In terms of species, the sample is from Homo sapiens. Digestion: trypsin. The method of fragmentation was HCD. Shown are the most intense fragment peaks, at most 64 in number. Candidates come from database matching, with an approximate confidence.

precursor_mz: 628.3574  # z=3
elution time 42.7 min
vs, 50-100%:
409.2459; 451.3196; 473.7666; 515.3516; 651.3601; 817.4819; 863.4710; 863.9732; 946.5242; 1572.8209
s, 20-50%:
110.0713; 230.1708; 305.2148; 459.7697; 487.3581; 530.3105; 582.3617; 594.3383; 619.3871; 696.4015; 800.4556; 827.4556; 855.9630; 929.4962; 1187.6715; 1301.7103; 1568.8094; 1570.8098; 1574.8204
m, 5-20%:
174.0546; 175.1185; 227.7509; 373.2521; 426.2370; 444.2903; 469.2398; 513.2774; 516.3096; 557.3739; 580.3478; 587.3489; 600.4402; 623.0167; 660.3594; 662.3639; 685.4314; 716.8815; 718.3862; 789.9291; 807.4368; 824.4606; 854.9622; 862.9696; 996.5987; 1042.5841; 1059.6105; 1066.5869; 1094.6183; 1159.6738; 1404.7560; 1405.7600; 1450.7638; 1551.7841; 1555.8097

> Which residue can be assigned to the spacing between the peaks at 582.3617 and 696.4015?
Gap of 114.0398 observed, consistent with residue mass 114.0429 for asparagine (N).

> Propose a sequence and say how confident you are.
(tmtpro)-RLQDEIQNMK(tmtpro)
Assignment confidence: 0.99
Not ruled out: none close

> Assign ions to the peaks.
305.2148: cleaved tag, 409.2459: b4^2+, 451.3196: y1, 473.7666: b5^2+, 530.3105: b6^2+, 557.3739: b2-NH3, 582.3617: y2, 594.3383: b7^2+, 651.3601: b8^2+, 685.4314: b3-NH3, 696.4015: y3, 716.8815: b9^2+, 800.4556: b4-NH3, 807.4368: y4-NH3, 817.4819: b4, 824.4606: y4, 929.4962: b5-NH3, 946.5242: b5, 1042.5841: b6-NH3, 1059.6105: b6, 1066.5869: y6, 1159.6738: a7, 1187.6715: b7, 1301.7103: b8, 1404.7560: y9-H2O, 1405.7600: y9-H2O iso1

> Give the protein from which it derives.
Vimentin (VIM, P08670), residues 364 to 373.